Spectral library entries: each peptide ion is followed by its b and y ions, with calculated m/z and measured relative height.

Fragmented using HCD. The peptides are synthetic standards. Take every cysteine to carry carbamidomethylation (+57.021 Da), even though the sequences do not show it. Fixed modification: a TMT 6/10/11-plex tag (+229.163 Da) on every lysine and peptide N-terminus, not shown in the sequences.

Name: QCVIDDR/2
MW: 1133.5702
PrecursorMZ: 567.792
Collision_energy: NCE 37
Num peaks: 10
175.119 50 y1
290.146 100 y2
358.229 13 b1
405.173 2 y3
518.259 18 b2
617.328 23 b3
730.412 12 b4
777.356 8 y6
845.439 57 b5
960.466 17 b6

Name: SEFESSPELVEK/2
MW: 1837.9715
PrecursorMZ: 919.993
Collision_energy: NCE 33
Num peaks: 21
317.202 31 b1
376.276 100 y1
446.245 65 b2
472.287 1 y6^2+
505.318 70 y2
593.313 27 b3
604.387 30 y3
717.471 23 y4
722.356 48 b4
809.388 27 b5
846.513 3 y5
896.420 44 b6
943.566 50 y6
1030.598 13 y7
1117.630 17 y8
1122.515 16 b8
1235.599 12 b9
1246.673 6 y9
1334.668 8 b10
1393.741 5 y10
1463.710 3 b11

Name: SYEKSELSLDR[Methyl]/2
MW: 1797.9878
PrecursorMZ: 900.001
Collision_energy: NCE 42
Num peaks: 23
189.135 100 y1
304.162 3 y2
317.202 22 b1
417.246 2 y3
480.266 8 b2
504.278 5 y4
591.824 11 b6^2+
595.851 3 y8^2+
609.308 17 b3
617.362 12 y5
648.366 5 b7^2+
691.882 5 b8^2+
746.404 2 y6
748.424 2 b9^2+
805.938 4 b10^2+
833.436 3 y7
966.566 3 b4
1053.598 2 b5
1182.641 4 b6
1190.694 2 y8
1295.725 2 b7
1382.757 2 b8
1610.868 2 b10

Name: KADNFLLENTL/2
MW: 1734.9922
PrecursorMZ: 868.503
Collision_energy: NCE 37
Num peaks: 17
132.102 1 y1
233.150 7 y2
347.193 1 y3
517.805 82 b5^2+
574.347 100 b6^2+
587.428 7 b1
630.889 44 b7^2+
658.465 2 b2
695.411 39 b8^2+
752.432 17 b9^2+
773.492 11 b3
802.956 2 b10^2+
887.535 9 b4
1034.604 14 b5
1147.688 13 b6
1260.772 6 b7
1389.814 4 b8